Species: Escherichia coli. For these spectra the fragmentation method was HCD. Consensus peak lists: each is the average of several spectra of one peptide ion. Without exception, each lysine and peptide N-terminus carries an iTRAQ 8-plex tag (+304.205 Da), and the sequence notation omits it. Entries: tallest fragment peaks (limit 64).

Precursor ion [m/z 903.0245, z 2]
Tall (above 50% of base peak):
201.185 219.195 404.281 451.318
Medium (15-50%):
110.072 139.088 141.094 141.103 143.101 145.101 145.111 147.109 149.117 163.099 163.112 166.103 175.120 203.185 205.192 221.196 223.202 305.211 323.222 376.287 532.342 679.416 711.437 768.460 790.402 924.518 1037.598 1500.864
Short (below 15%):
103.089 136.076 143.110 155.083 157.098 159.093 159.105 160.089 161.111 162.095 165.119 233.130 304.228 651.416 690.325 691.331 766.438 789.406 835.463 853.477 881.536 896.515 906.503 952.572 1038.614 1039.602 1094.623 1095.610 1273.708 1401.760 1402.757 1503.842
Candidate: VQFSSAIGPYK
Conf.: 99%
Formula: C70[13C]14H133N19[15N]2O22 | Explained intensity: 39% | Protein: NADP-specific glutamate dehydrogenase (gdhA, P00370) | Order taken from the database: P9-Y10
Matched peaks: imm. Y (136.076) | cleaved tag (305.211) | a1 (376.287) | b1 (404.281) | y1 (451.318) | b2 (532.342) | a3 (651.416) | b3 (679.416) | y3 (711.437) | b4 (766.438) | y4 (768.460) | b5-18 (835.463) | b5 (853.477) | y5 (881.536) | a6 (896.515) | b6-18 (906.503) | b6 (924.518) | y6 (952.572) | b7 (1037.598) | b7 13C (1038.614) | y7 (1039.602) | b8 (1094.623) | b8 13C (1095.610) | y9 (1273.708) | y10 (1401.760) | y10 13C (1402.757)